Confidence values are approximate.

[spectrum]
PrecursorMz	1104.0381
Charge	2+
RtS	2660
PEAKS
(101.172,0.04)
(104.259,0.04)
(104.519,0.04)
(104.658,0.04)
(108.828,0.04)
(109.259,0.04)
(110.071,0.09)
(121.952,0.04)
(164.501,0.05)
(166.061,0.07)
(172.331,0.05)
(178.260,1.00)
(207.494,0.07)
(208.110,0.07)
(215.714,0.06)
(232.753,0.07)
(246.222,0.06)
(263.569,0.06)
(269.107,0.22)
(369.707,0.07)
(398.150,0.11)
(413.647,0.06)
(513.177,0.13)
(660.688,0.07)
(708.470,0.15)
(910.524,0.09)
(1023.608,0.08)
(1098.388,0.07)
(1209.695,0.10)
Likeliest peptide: MHEDINEEWISDK[TMTpro]TR
Confidence: 99%
Not ruled out: n/a
Modified residues: a TMTpro tag on K13
Molecular formula: C88[13C]7H148N24[15N]2O32S
Error: -1.5 ppm
Explained intensity: 31%
Bond coverage: 7 of 14
Protein's organism: Mus musculus
Observed mass: 2206.062 Da
Order not fixed by the main ion series: M1-H2, I5-E8, S11-D12, K13-R15
Ion assignments:
110.071  H immonium
269.107  b2
398.150  b3
513.177  b4
708.470  y3
910.524  y5
1023.608  y6
1209.695  y7

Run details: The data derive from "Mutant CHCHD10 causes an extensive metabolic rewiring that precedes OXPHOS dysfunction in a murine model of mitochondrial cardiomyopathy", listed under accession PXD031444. Sample source (organism): Mus musculus. Conditions of this sample: material: heart. The proteins underwent trypsin digestion. The peptide ions were fragmented by HCD; the mass spectrometer was Orbitrap Fusion Lumos.